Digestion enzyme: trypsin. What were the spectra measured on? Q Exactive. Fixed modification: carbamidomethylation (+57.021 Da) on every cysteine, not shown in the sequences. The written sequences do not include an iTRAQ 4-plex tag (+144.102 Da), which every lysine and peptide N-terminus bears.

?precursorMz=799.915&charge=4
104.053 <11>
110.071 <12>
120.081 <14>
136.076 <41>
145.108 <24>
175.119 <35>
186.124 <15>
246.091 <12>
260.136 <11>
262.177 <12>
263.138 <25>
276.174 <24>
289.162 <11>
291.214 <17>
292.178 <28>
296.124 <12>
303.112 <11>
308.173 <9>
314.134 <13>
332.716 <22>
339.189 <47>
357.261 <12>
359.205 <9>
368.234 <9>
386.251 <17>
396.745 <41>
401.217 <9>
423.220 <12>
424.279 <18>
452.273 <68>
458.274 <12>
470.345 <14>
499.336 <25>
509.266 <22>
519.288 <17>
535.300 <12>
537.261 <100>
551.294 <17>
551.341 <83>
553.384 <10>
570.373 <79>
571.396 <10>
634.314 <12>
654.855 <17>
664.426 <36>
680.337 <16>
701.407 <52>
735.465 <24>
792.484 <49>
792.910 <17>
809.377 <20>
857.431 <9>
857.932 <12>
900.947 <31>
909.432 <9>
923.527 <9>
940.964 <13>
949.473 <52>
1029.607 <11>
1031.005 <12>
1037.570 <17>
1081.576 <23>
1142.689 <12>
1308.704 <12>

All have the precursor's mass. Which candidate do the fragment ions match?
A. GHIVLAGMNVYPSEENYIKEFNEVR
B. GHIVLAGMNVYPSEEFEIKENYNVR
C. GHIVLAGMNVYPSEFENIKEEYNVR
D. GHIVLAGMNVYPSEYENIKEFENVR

The answer is C. b and y ions matched to peaks: 19 for A, 22 for B, 25 for C and 19 for D.

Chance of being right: 99%
Interpreted peaks:
imm. M 104.053
imm. H 110.071
imm. F 120.081
imm. Y 136.076
whole tag 145.108
y1 175.119
internal MN 246.091
internal VY 263.138
b4 2+ 276.174
internal PSE-H2O 296.124
internal GMN 303.112
internal PSE 314.134
b5 2+ 332.716
b2 339.189
b6 2+ 368.234
b7 2+ 396.745
a3 424.279
b3 452.273
b9 2+ 519.288
y4 551.294
b4 551.341
y9 2+ 654.855
b5 664.426
y5 680.337
b6 735.465
b7 792.484
y11 2+ 792.910
y6 809.377
y12 2+ 857.431
y12 2+ isotope 857.932
y13 2+ 900.947
b8 923.527
y14-NH3 2+ 940.964
y14 2+ 949.473
y15 2+ 1031.005
b9 1037.570
y7 1081.576
y9 1308.704